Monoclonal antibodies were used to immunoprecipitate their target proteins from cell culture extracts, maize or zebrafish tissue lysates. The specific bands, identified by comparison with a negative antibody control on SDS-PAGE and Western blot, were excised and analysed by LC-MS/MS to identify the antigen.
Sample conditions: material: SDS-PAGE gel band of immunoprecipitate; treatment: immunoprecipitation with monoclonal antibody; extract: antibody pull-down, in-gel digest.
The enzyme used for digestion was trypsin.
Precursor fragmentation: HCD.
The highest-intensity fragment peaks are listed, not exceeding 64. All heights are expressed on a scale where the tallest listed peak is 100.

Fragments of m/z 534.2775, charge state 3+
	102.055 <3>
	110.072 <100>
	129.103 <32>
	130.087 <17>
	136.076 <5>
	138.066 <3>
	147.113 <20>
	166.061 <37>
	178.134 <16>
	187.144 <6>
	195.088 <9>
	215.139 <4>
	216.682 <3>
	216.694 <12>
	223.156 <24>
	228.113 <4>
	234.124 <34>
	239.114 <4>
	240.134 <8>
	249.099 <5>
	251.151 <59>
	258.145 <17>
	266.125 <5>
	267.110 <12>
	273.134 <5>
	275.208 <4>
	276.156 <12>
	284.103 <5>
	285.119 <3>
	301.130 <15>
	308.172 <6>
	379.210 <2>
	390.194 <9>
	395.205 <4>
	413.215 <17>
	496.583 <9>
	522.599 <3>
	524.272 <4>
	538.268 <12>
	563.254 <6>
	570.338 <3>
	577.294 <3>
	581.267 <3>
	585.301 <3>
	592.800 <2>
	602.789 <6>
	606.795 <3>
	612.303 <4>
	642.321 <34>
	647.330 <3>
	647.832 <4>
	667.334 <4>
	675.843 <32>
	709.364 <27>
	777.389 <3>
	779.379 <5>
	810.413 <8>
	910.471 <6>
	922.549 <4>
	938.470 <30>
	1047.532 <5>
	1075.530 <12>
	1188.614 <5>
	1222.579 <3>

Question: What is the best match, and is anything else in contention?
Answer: LHGAIERDPAQHEK
How sure: very high
Not ruled out: none close

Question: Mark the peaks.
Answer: 102.055 Imm-E; 110.072 Imm-H; 129.103 y1-18; 130.087 y1-17; 147.113 y1; 195.088 int(HG); 223.156 a2; 239.114 int(HE-28); 249.099 int(HE-18); 251.151 b2; 258.145 y2-18; 266.125 int(QH); 267.110 int(HE); 276.156 y2; 308.172 b3; 379.210 b4; 395.205 y3-18; 413.215 y3; 496.583 y13(3+); 563.254 int(PAQHE); 647.330 y11(2+); 647.832 y11(2+) 13C; 667.334 y12-17(2+); 675.843 y12(2+); 709.364 y6; 1188.614 b11